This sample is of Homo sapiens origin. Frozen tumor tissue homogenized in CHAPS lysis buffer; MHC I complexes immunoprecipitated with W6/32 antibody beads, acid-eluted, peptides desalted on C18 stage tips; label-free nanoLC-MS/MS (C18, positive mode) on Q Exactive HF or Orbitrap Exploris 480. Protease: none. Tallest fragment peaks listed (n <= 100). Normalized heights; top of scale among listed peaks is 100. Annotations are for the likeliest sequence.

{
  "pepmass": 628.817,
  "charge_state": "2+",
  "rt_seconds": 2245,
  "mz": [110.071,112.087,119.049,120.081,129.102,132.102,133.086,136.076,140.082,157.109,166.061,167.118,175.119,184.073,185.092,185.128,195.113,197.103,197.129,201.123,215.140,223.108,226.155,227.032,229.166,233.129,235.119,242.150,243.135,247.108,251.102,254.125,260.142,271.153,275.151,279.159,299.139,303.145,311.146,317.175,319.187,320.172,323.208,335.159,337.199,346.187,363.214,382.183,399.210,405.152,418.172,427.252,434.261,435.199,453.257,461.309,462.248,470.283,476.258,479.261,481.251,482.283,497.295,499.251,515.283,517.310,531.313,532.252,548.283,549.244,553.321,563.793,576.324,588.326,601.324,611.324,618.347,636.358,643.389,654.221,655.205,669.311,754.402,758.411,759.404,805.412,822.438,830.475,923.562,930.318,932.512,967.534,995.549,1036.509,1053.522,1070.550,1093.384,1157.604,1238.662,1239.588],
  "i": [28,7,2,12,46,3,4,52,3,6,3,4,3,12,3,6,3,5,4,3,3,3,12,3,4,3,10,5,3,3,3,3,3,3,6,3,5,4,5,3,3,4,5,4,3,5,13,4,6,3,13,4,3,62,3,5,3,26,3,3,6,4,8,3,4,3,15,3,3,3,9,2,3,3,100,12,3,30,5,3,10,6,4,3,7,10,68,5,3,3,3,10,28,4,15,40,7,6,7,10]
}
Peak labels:
H immonium	110.071
R-NH3 immonium	112.087
Y immonium	136.076
b2-NH3	303.145
b2	320.172
b5^2	335.159
b3-NH3	418.172
b3	435.199
internal-PHLN	462.248
b4	532.252
y4	588.326
internal-PHLNR	618.347
b5	669.311
y6-NH3	805.412
y6	822.438
Call: RYDPHLNRW (0.98)
Modifications: none
Intensity explained: 29%
Backbone bonds with an ion: 4 of 8